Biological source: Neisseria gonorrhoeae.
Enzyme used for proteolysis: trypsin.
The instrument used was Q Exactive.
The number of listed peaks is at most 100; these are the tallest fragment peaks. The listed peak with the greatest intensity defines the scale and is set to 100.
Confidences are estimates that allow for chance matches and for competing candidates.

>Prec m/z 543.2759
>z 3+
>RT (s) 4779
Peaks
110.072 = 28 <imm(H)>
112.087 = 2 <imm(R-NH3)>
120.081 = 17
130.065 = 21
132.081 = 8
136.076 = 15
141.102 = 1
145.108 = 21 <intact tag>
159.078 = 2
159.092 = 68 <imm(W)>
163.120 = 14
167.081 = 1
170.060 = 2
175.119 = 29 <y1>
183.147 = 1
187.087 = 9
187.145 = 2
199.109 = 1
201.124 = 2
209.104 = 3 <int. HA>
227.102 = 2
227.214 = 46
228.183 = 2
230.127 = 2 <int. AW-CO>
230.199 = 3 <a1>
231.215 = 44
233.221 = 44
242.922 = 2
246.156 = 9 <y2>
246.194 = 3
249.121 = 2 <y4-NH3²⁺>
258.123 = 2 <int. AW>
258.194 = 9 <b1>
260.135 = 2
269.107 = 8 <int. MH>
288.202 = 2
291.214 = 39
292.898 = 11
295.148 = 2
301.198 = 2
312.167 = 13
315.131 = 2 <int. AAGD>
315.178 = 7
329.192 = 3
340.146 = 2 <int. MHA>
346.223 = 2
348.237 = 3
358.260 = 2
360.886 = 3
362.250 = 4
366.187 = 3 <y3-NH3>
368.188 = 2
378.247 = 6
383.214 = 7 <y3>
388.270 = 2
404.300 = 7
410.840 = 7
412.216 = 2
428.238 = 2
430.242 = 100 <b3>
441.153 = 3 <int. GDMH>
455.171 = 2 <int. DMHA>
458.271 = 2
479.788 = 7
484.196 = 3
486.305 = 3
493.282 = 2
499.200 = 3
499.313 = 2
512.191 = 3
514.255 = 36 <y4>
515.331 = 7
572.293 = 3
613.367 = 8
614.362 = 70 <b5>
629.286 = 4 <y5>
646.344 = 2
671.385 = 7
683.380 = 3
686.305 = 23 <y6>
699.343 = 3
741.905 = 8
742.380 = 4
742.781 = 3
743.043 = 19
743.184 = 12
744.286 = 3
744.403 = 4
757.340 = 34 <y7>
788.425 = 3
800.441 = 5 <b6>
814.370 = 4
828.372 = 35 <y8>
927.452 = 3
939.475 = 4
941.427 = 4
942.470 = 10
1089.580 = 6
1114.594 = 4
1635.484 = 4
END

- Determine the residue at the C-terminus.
  R = arginine.

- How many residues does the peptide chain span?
  Its length is 14 residues.

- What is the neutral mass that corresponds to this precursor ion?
  1626.806 Da, where the mass equals 3 times (m/z − 1.00728).

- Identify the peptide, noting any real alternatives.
  [+144.1021]-IGDLAWAAGDMHAR [secure]

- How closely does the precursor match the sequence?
  theoretical_mz=543.2759; error=0.0 ppm.

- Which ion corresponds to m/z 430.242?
  m/z: 430.242 | Ion: b3 | Description: the first 3 residues (IGD), charge 1+